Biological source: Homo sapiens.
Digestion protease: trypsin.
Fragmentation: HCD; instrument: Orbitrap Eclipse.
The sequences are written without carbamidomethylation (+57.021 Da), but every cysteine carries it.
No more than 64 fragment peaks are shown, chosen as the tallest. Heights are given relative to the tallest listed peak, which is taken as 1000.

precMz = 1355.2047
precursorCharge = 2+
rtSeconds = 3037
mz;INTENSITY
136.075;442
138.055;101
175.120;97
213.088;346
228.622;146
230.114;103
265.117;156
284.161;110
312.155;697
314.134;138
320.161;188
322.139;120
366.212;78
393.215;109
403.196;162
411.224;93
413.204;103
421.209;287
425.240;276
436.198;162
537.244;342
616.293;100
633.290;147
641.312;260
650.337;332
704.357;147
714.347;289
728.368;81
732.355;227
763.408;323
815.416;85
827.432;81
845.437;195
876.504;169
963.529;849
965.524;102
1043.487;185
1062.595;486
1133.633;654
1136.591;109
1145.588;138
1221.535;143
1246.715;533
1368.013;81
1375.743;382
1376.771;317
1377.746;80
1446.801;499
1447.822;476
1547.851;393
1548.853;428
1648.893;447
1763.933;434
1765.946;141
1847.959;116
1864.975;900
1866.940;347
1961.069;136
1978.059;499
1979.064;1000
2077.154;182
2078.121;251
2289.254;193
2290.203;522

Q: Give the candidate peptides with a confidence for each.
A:
* VGYTPDVLTDTTAELAVSLLLTTCR, high, 99%

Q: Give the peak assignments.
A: imm(Y) 136.075; y1 175.120; internal-PD 213.088; internal-YT 265.117; internal-PDV 312.155; internal-TPD 314.134; b3 320.161; internal-GYT 322.139; a4 393.215; b4-H2O 403.196; internal-TPDV 413.204; b4 421.209; internal-PDVL 425.240; y3 436.198; y4 537.244; b6 633.290; internal-PDVLTD 641.312; y5 650.337; b7-H2O 714.347; b7 732.355; y6 763.408; b8-H2O 827.432; b8 845.437; y7 876.504; y8 963.529; y9 1062.595; y10 1133.633; y21-NH3^2+ 1136.591; y11 1246.715; y12 1375.743; y13 1446.801; y14 1547.851; y14 13C 1548.853; y15 1648.893; y16 1763.933; y17-NH3 1847.959; y17 1864.975; y18 1978.059; y18 13C 1979.064; y19 2077.154

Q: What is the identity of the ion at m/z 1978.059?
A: m/z 1978.059 represents y18, namely the last 18 residues (LTDTTAELAVSLLLTTCR), charge 1+.

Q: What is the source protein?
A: Glyoxylate reductase/hydroxypyruvate reductase (GRHPR, Q9UBQ7), residues 100 to 124.